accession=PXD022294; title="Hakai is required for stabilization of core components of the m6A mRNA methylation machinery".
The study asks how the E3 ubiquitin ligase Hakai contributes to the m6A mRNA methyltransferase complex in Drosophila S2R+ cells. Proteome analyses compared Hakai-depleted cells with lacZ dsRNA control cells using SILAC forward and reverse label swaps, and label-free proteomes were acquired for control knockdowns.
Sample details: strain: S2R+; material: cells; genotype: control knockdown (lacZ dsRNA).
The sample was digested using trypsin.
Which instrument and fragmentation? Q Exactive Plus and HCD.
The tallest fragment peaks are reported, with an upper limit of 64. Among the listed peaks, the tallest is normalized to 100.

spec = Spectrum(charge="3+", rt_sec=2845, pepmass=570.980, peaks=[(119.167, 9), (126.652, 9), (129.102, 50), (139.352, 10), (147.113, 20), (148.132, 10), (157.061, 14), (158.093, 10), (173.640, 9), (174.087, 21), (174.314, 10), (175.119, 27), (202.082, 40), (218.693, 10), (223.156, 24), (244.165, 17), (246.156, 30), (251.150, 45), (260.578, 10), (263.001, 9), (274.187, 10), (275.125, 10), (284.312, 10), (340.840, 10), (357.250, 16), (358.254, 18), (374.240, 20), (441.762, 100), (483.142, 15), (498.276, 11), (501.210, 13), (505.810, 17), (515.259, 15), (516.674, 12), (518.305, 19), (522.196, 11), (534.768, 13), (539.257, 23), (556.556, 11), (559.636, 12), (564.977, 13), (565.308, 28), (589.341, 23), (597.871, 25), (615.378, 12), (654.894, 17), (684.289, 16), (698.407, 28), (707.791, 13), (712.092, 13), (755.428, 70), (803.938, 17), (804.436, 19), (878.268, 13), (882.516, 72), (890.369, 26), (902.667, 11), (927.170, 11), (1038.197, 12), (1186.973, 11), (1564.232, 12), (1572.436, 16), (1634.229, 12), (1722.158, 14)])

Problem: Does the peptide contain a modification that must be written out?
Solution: No.

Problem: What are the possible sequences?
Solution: NSNSNALKPPVATGGKR (99%)

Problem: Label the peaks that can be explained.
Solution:
ion	m/z
y1-NH3	158.093
a2	174.087
y1	175.119
b2	202.082
y9²⁺	441.762
y10²⁺	505.810
y5	518.305
prec-H2O³⁺	564.977
prec-NH3³⁺	565.308
y6	589.341
y12²⁺	597.871
y13²⁺	654.894
b7-NH3	684.289
y14²⁺	698.407
y15²⁺	755.428
y9	882.516